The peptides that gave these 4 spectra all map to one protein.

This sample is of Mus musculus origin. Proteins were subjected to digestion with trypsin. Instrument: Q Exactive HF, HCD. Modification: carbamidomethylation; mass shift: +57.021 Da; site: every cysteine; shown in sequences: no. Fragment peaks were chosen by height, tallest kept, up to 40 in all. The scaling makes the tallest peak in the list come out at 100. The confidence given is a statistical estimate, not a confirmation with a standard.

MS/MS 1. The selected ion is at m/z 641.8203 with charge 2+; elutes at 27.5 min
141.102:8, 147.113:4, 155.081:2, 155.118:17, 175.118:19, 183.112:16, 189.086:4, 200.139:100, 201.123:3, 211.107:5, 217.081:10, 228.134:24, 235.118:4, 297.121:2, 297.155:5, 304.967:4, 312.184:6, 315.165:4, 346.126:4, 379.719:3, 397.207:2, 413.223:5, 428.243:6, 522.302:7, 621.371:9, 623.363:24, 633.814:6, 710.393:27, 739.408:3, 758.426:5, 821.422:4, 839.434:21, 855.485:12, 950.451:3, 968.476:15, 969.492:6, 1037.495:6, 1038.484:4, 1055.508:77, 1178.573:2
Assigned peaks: 175.118 y1, 413.223 y3, 623.363 y5, 312.184 y5^2, 710.393 y6, 839.434 y7, 968.476 y8, 1055.508 y9, 228.134 b2, 315.165 b3, 821.422 y7-H2O, 1037.495 y9-H2O, 1038.484 y9-NH3, 211.107 b2-NH3, 297.155 b3-H2O, 200.139 a2, 183.112 internal IS-H2O, 189.086 internal SE-CO, 201.123 internal IS, 217.081 internal SE, 346.126 internal SEE
Potential peptides:
* NISEESPLTHR	0.99
Looks chimeric with: QADNPHVALYR, charge 2, m/z 642.33; its peaks: 522.302 y4, 621.371 y5, 758.426 y6, 855.485 y7

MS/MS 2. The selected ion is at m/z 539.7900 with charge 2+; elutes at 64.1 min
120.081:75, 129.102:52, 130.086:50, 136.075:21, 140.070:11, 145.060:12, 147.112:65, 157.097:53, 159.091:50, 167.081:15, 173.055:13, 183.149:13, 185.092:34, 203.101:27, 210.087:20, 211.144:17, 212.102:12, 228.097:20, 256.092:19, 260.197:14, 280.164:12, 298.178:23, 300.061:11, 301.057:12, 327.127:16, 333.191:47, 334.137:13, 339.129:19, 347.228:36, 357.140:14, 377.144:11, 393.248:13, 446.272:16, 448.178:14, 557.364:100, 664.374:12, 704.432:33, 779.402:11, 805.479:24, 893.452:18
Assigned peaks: 147.112 y1, 260.197 y2, 347.228 y3, 557.364 y5, 704.432 y6, 805.479 y7, 173.055 b2, 129.102 y1-H2O, 130.086 y1-NH3, 256.092 b3-H2O, 357.140 b4-H2O, 145.060 a2, 183.149 internal PL-CO, 185.092 internal TT-H2O, 203.101 internal TT, 211.144 internal PL, 120.081 imm. F
Potential peptides:
* DGTTFPLSLK	0.99

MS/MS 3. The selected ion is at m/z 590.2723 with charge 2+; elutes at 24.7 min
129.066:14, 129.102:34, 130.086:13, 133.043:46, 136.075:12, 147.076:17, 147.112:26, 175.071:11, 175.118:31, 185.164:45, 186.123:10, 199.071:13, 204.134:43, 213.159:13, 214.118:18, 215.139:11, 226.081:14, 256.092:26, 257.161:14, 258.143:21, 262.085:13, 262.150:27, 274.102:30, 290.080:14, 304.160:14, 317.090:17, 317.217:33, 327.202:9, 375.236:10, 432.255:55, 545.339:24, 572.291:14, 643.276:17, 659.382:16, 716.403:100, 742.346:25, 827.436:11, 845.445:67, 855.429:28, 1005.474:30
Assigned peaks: 175.118 y1, 262.150 y2, 375.236 y3, 432.255 y4, 545.339 y5, 659.382 y6, 716.403 y7, 845.445 y8, 1005.474 y9, 175.071 b2, 827.436 y8-H2O, 317.090 b3-H2O, 147.076 a2, 258.143 internal GIS, 262.085 internal CE-CO, 290.080 internal CE, 133.043 imm. C(cam)
Potential peptides:
* SSCEGNLGISR	0.99

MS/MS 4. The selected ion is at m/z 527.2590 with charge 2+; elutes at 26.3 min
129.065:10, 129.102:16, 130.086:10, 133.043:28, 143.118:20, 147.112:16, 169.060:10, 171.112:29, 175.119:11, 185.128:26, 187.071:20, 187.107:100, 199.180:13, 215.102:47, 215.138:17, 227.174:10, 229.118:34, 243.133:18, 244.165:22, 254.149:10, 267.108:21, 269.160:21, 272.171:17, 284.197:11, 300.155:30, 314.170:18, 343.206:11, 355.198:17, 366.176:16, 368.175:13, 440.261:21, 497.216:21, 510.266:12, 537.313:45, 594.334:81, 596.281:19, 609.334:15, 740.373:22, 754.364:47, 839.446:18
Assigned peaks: 175.119 y1, 272.171 y2, 343.206 y3, 440.261 y4, 537.313 y5, 269.160 y5^2, 594.334 y6, 754.364 y7, 187.071 b2, 300.155 b3, 169.060 b2-H2O, 133.043 imm. C(cam)
Potential peptides:
* EGLCGPPAPR	0.99
Looks chimeric with: DVVMVHEPK, charge 2, m/z 527.27; its peaks: 147.112 y1, 215.102 b2, 244.165 y2, 314.170 b3, 510.266 y4, 609.334 y5, 740.373 y6, 839.446 y7

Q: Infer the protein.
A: PAS domain-containing serine/threonine-protein kinase (Pask, Q8CEE6).

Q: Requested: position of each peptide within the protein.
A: DGTTFPLSLK (303-312), NISEESPLTHR (539-549), SSCEGNLGISR (732-742), EGLCGPPAPR (1355-1364).

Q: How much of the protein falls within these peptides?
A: Residues covered: 42; residues in the protein: 1383; coverage: 3%.